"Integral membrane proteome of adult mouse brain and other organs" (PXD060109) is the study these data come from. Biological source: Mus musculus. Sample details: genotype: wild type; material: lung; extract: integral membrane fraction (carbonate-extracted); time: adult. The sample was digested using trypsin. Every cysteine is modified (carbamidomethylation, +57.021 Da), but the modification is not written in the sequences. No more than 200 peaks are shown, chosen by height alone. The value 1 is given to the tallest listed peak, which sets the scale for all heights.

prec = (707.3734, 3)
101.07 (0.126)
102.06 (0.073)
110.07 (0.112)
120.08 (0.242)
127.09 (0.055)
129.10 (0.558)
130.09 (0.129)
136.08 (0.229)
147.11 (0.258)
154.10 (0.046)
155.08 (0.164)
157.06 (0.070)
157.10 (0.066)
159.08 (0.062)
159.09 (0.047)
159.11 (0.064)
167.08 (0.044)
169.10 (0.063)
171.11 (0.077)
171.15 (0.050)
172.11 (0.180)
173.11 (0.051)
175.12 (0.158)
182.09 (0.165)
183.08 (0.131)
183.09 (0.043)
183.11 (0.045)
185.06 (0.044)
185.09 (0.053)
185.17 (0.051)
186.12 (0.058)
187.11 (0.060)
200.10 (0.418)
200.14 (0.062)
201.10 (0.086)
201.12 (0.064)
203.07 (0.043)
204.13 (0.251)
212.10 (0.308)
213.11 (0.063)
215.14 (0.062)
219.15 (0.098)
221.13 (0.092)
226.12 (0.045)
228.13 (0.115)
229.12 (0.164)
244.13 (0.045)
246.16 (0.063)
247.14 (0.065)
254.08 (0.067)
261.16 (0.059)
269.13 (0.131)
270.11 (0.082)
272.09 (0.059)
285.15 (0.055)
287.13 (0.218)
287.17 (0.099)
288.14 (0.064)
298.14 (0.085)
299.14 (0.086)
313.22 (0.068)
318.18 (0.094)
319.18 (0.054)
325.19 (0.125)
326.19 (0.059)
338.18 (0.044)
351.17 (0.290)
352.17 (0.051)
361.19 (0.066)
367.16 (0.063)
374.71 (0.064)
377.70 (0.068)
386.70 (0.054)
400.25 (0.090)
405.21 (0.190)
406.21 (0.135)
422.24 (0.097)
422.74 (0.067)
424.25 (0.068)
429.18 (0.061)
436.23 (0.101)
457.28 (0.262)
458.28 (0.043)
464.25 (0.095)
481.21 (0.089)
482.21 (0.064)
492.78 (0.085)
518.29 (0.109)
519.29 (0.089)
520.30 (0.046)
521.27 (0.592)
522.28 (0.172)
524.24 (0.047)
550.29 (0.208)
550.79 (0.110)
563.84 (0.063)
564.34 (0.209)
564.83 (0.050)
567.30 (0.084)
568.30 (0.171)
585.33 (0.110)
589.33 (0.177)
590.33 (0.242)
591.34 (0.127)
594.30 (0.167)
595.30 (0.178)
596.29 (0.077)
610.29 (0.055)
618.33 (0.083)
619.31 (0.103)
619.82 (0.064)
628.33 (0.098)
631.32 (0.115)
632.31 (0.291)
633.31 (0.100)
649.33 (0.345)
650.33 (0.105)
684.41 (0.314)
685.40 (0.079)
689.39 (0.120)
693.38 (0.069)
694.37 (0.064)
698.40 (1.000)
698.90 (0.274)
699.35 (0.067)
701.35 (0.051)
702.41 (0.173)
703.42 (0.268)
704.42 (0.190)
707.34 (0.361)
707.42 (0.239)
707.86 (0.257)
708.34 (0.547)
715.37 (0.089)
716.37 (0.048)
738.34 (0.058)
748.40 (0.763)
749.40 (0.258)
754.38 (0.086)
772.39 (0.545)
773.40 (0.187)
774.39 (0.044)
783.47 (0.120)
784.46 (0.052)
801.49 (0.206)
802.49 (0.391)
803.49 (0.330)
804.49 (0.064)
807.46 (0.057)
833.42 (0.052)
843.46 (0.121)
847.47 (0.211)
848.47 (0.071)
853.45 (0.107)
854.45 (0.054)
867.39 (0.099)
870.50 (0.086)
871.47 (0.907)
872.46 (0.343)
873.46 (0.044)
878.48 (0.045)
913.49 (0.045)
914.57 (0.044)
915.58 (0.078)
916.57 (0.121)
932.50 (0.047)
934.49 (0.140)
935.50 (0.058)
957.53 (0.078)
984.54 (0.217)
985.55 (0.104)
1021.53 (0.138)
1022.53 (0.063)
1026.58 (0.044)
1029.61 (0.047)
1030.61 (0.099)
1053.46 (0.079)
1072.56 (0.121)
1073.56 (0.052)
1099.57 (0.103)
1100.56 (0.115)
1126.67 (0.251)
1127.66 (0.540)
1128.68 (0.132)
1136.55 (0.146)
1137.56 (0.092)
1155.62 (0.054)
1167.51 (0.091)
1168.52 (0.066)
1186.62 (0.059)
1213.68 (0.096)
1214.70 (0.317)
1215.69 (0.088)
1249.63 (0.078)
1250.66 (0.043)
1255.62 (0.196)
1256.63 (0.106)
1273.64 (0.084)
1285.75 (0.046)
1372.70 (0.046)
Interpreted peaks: y1 +K 147.11, y2 +G 204.13, y3 +M(ox) 351.17, y4 +L 464.25, y5 +G 521.27, y6 +Q 649.33, y7 +V 748.40, y7(2+) 374.71, y8 +V 847.47, y9 +S 934.49, y10 +S 1021.53, y11 +D 1136.55, y12 +L 1249.63, b2 +KA 200.14, b3 +L 313.22, b4 +S 400.25, b5 +G 457.28, b9 715.37, b10 +G 772.39, b10(2+) 386.70, b11 +V 871.47, b11(2+) 436.23, b12 +L 984.54, b12(2+) 492.78, b13 +D 1099.57, b13(2+) 550.29, b15 +SS 1273.64, b16 +V 1372.70, y1-18 129.10, y1-17 130.09, y2-18 186.12, y2-17 187.11, y3-64 287.17, y6-17 632.31, y7-64 684.41, y8-64 783.47, y9-64 870.50, y10-64 957.53, y11-64 1072.56, y14-18(2+) 694.37, b2-17 183.11, b10-18 754.38, b10-18(2+) 377.70, b11-18 853.45, b15-18 1255.62, a11 843.46, internal SGV-18 226.12, internal SGV 244.13, internal VQG 285.15, Imm-Q 101.07, y3 M+1 352.17, b5 M+1 458.28, y5 M+1 522.28, b13(2+) M+1 550.79, y6-17 M+1 633.31, y6 M+1 650.33, y7-64 M+1 685.40, b9 M+1 716.37, y7 M+1 749.40, b10 M+1 773.40, y8 M+1 848.47, b11-18 M+1 854.45, b11 M+1 872.46, b11 M+2 873.46, y9 M+1 935.50, y10 M+1 1022.53, y11-64 M+1 1073.56, y11 M+1 1137.56, b15-18 M+1 1256.63
Sequence: KALSGGGGSGVLDSSVVQGLM(ox)GK
Certainty: 0.99
Close rivals: none
PTMs: oxidation on M21 | Error: +1.9 ppm | Explained intensity: 41% | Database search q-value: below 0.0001 | Taxon: Mus musculus | Measured neutral mass: 2119.098 Da | Residues the ladder does not order: K1-A2, G6-S9